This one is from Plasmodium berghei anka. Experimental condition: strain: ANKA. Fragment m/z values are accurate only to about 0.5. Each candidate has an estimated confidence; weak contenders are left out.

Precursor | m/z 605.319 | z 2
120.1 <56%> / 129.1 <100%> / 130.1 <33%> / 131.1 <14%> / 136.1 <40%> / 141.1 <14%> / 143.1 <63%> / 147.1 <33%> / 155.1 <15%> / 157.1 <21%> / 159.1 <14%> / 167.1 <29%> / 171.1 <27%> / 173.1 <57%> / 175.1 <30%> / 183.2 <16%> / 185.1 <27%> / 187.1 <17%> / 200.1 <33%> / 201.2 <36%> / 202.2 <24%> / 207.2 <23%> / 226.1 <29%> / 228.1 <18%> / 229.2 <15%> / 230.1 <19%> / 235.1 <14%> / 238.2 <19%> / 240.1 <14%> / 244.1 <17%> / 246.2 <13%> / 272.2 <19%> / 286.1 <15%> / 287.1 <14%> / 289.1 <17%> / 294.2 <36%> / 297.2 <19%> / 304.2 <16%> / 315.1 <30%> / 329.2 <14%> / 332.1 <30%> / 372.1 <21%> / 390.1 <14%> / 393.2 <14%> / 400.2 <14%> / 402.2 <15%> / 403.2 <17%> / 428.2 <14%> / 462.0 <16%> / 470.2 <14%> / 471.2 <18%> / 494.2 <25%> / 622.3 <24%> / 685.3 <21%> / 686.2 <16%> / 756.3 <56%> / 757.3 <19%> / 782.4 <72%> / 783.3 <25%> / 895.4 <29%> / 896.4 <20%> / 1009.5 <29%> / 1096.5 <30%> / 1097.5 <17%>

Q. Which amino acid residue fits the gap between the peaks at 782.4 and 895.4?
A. Measured gap 113.0 versus residue mass 113.1: a match to leucine or isoleucine (L/I).

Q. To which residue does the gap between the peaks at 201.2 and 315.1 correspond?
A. gap=113.9; residue=asparagine (N); residue mass=114.0

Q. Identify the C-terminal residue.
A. K = lysine.

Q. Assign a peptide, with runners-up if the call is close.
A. ISNLC[+57.0215]QTVFK
ID confidence: almost certain, 99%
Competing matches: none close

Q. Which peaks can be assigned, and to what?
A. y1-18 at 129.1, y6 at 782.4, a2 at 173.1, imm F at 120.1, y2 at 294.2, b2 at 201.2, y1 at 147.1, b3 at 315.1, y9 at 1096.5, y7 at 895.4, y8 at 1009.5, y6 isotope at 783.3, y4 at 494.2, y5 at 622.3, y7 isotope at 896.4, b3-18 at 297.2, y9 isotope at 1097.5, y3 at 393.2, b4 at 428.2, a4 at 400.2

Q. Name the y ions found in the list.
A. y1, y2, y3, y4, y5, y6, y7, y8 and y9.